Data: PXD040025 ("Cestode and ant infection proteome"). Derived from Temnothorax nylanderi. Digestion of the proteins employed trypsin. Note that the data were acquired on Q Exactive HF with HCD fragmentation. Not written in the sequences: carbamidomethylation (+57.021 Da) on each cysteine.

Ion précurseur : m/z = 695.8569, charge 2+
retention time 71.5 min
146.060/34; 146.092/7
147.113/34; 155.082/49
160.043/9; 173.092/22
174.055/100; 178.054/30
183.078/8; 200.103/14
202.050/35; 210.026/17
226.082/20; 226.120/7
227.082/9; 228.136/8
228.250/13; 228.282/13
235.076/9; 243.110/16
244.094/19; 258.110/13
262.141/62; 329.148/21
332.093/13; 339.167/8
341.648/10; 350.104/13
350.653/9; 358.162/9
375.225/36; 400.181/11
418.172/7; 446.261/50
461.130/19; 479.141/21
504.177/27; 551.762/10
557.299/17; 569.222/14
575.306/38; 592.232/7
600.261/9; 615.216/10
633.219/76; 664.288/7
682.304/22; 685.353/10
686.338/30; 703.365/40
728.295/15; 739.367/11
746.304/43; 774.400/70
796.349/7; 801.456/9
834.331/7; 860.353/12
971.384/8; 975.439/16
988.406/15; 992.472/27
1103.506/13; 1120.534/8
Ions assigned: none
Possible sequences: unidentified
Precursor neutral mass: 1389.699 Da